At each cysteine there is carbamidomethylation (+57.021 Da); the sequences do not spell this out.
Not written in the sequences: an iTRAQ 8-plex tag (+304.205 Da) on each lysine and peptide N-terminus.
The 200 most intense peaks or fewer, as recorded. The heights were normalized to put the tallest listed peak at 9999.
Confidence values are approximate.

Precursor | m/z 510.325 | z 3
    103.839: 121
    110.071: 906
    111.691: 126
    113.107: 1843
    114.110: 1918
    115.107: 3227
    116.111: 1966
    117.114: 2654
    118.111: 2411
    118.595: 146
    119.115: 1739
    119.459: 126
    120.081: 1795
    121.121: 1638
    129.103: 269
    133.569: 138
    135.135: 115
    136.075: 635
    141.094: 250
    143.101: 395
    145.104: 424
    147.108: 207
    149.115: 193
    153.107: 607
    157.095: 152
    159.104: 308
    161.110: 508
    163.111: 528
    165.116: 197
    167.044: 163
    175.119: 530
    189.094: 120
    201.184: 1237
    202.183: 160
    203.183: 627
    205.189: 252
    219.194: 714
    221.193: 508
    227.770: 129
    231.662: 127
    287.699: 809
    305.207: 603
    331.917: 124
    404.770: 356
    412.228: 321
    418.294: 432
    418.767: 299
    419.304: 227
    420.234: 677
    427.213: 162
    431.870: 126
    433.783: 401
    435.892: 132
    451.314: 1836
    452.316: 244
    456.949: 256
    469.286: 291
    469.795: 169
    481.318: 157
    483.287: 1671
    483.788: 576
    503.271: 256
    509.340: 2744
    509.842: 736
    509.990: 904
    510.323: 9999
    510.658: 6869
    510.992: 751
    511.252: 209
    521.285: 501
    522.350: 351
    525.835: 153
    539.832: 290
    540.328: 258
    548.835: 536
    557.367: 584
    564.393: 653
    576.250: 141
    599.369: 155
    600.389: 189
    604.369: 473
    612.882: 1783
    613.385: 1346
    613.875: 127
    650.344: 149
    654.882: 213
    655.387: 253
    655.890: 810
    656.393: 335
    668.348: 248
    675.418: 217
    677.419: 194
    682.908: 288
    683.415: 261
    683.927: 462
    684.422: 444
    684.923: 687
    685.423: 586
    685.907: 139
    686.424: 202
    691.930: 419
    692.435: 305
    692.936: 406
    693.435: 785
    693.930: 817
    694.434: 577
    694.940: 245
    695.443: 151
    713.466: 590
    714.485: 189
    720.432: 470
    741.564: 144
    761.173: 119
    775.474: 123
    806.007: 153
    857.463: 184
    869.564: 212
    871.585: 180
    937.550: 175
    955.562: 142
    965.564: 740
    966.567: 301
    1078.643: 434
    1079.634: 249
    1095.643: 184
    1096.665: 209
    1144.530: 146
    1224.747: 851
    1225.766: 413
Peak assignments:
mz,ion
510.323,p(3+)
510.658,p(3+) iso1
115.107,tag reporter
117.114,tag reporter
118.111,tag reporter
116.111,tag reporter
114.110,tag reporter
113.107,tag reporter
451.314,y1
119.115,tag reporter
483.287,b5(2+)
121.121,tag reporter
287.699,b2(2+)
693.435,y3
510.992,p(3+) iso2
965.564,b5
564.393,y2
136.075,immonium Y
305.207,whole tag
557.367,b2-NH3
694.434,y3 iso1
483.788,b5(2+) iso1
720.432,b3-NH3
1078.643,b6
418.294,b1
966.567,b5 iso1
418.767,b4(2+)
469.286,y5-H2O(2+)
539.832,b6(2+)
452.316,y1 iso1
675.418,y3-H2O
937.550,y5-H2O
695.443,y3 iso2
955.562,y5
775.474,y4-NH3
Likeliest peptide: LRYVEIK
Match confidence: weak, 50%
Competing matches: LRYVELK, weak, 50%

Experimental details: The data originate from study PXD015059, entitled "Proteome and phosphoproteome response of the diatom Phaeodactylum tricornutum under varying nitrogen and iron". The sample under study is from Phaeodactylum tricornutum. The sample: material: cells. The proteins underwent trypsin digestion. The data come from LTQ Orbitrap Velos.